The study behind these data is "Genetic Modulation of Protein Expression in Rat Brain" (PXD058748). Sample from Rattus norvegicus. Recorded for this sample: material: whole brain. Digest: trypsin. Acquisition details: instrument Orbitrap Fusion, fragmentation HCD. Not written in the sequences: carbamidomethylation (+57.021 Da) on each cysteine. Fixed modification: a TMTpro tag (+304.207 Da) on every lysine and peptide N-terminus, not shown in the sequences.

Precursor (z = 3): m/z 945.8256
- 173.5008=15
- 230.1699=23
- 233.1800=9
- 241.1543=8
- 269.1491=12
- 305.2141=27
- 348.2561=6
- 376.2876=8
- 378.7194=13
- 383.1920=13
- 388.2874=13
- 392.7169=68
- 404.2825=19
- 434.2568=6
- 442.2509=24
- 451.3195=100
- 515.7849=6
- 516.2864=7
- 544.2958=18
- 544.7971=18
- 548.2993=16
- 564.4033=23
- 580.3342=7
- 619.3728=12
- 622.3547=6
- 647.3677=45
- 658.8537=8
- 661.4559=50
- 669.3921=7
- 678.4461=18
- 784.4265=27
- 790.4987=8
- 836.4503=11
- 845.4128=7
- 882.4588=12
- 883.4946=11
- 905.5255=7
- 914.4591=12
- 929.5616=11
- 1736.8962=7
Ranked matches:
1. ENVHVFGVEGNSDELDEPIK - very high, 99%
Mods: only the fixed ones
Molecular formula: C112[13C]14H197N27[15N]4O42
Explained intensity: 66%
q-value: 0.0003
Organism: Rattus norvegicus
Order not fixed by the main ion series: V8-L15
Peak annotations:
- 173.5008=15 (none)
- 230.1699=23 (none)
- 233.1800=9 (none)
- 241.1543=8 (none)
- 269.1491=12 (none)
- 305.2141=27 (cleaved tag)
- 348.2561=6 (none)
- 376.2876=8 (none)
- 378.7194=13 (none)
- 383.1920=13 (none)
- 388.2874=13 (none)
- 392.7169=68 (b4^2)
- 404.2825=19 (none)
- 434.2568=6 (b1)
- 442.2509=24 (b5^2)
- 451.3195=100 (y1)
- 515.7849=6 (b6^2)
- 516.2864=7 (b6^2 isotope)
- 544.2958=18 (b7^2)
- 544.7971=18 (b7^2 isotope)
- 548.2993=16 (b2)
- 564.4033=23 (y2)
- 580.3342=7 (none)
- 619.3728=12 (a3)
- 622.3547=6 (none)
- 647.3677=45 (b3)
- 658.8537=8 (none)
- 661.4559=50 (y3)
- 669.3921=7 (none)
- 678.4461=18 (none)
- 784.4265=27 (b4)
- 790.4987=8 (y4)
- 836.4503=11 (none)
- 845.4128=7 (none)
- 882.4588=12 (none)
- 883.4946=11 (b5)
- 905.5255=7 (y5)
- 914.4591=12 (none)
- 929.5616=11 (none)
- 1736.8962=7 (none)